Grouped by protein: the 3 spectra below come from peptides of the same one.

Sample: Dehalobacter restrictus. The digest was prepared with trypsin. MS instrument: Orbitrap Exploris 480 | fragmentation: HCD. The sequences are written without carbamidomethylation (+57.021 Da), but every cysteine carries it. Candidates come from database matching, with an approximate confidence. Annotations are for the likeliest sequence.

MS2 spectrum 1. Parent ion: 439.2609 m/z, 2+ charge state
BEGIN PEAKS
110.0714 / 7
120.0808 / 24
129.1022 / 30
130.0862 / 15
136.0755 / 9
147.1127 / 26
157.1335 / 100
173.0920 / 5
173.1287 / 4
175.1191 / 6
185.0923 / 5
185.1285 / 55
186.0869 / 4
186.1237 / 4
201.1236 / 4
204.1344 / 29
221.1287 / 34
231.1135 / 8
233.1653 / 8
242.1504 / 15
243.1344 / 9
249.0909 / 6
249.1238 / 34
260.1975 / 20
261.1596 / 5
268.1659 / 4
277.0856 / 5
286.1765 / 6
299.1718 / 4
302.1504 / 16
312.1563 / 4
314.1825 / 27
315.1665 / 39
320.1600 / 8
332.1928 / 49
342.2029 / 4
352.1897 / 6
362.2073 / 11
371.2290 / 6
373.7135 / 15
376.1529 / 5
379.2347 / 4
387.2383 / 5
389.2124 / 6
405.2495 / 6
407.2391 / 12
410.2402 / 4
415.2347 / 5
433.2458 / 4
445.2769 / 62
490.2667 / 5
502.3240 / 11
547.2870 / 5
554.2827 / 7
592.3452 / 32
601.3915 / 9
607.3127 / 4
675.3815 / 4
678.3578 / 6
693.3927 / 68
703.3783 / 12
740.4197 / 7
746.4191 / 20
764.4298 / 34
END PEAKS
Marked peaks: 147.1127 = y1 +K; 204.1344 = y2 +G; 332.1928 = y3 +Q; 445.2769 = y4 +I; 592.3452 = y5 +F; 693.3927 = y6 +T; 764.4298 = y7 +A; 185.1285 = b2 +LA; 286.1765 = b3 +T; 433.2458 = b4 +F; 129.1022 = y1-H2O; 130.0862 = y1-NH3; 186.1237 = y2-H2O; 314.1825 = y3-H2O; 315.1665 = y3-NH3; 675.3815 = y6-H2O; 746.4191 = y7-H2O; 373.7135 = y7-H2O²⁺; 268.1659 = b3-H2O; 415.2347 = b4-H2O; 157.1335 = a2; 405.2495 = a4; 173.0920 = int. AT; 186.0869 = int. QG; 221.1287 = int. TF-CO; 231.1135 = int. TF-H2O; 233.1653 = int. FI-CO; 242.1504 = int. IQ; 249.1238 = int. TF; 261.1596 = int. FI; 299.1718 = int. IQG; 302.1504 = int. ATF-H2O; 320.1600 = int. ATF; 362.2073 = int. TFI; 490.2667 = int. TFIQ; 120.0808 = F immonium
Candidate: LATFIQGK
Confidence in the match: very strong, 99%

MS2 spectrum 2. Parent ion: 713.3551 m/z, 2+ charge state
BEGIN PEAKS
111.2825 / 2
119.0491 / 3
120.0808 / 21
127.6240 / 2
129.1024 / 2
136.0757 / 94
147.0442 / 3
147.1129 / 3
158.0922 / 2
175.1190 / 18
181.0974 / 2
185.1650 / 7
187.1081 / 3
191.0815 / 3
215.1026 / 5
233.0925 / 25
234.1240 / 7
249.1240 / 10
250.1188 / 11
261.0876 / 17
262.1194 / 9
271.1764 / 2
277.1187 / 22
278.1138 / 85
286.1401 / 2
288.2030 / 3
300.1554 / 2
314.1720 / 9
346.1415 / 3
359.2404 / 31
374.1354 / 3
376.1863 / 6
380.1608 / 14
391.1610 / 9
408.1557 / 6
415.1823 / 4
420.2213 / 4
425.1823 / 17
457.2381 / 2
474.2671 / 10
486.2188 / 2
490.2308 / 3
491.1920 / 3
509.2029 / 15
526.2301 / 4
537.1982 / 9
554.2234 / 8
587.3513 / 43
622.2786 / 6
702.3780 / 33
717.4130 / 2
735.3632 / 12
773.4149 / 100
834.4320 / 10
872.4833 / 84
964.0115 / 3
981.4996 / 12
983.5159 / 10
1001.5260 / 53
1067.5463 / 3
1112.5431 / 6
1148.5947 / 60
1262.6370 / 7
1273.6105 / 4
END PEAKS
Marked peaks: 175.1190 = y1 +R; 288.2030 = y2 +L; 359.2404 = y3 +A; 474.2671 = y4 +D; 587.3513 = y5 +I; 702.3780 = y6 +D; 773.4149 = y7 +A; 872.4833 = y8 +V; 1001.5260 = y9 +E; 1148.5947 = y10 +F; 1262.6370 = y11 +N; 278.1138 = b2 +YN; 425.1823 = b3 +F; 554.2234 = b4 +E; 158.0922 = y1-NH3; 271.1764 = y2-NH3; 457.2381 = y4-NH3; 983.5159 = y9-H2O; 261.0876 = b2-NH3; 408.1557 = b3-NH3; 537.1982 = b4-NH3; 250.1188 = a2; 526.2301 = a4; 234.1240 = int. NF-CO; 249.1240 = int. FE-CO; 262.1194 = int. NF; 277.1187 = int. FE; 286.1401 = int. VAD; 300.1554 = int. EVA; 376.1863 = int. FEV; 391.1610 = int. NFE; 415.1823 = int. EVAD; 490.2308 = int. NFEV; 120.0808 = F immonium; 136.0757 = Y immonium
Candidate: YNFEVADIDALR
Confidence in the match: very strong, 99%

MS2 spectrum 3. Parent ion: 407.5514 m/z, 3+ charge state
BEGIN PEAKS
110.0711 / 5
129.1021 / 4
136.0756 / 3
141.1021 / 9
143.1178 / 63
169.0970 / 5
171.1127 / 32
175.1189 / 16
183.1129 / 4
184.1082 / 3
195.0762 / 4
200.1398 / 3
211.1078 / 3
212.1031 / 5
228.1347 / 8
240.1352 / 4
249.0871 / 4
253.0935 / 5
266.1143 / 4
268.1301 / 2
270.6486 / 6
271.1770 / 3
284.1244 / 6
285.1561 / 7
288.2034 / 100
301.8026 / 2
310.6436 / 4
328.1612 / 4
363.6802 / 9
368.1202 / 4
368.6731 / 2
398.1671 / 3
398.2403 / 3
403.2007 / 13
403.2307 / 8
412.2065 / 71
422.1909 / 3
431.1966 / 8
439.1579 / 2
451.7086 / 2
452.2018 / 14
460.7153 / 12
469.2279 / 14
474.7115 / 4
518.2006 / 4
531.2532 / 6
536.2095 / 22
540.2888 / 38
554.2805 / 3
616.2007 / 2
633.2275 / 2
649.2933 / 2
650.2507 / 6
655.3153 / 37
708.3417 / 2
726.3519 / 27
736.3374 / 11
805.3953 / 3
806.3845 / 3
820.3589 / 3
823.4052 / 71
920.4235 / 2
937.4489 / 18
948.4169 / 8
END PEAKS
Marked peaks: 175.1189 = y1 +R; 288.2034 = y2 +I; 403.2307 = y3 +D; 540.2888 = y4 +H; 270.6486 = y4²⁺; 655.3153 = y5 +D; 328.1612 = y5²⁺; 726.3519 = y6 +A; 363.6802 = y6²⁺; 823.4052 = y7 +P; 412.2065 = y7²⁺; 937.4489 = y8 +N; 469.2279 = y8²⁺; 554.2805 = y10²⁺ +GI; 171.1127 = b2 +LG; 398.2403 = b4 +IN; 271.1770 = y2-NH3; 708.3417 = y6-H2O; 805.3953 = y7-H2O; 806.3845 = y7-NH3; 403.2007 = y7-H2O²⁺; 920.4235 = y8-NH3; 460.7153 = y8-NH3²⁺; 143.1178 = a2; 141.1021 = int. PA-CO; 169.0970 = int. PA; 184.1082 = int. NP-CO; 200.1398 = int. IN-CO; 212.1031 = int. NP; 228.1347 = int. IN; 253.0935 = int. DH; 284.1244 = int. PAD; 285.1561 = int. GIN; 368.1202 = int. DHD; 398.1671 = int. NPAD; 439.1579 = int. ADHD; 536.2095 = int. PADHD; 649.2933 = int. PADHDI; 110.0711 = H immonium
Candidate: LGINPADHDIR
Confidence in the match: very strong, 99%

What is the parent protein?
Glycine--tRNA ligase alpha subunit (glyQ, A0A857DFT5).

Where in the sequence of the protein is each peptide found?
LGINPADHDIR (99-109), LATFIQGK (164-171), YNFEVADIDALR (199-210).

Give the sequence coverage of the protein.
Together they cover 31 out of 292 residues (11%).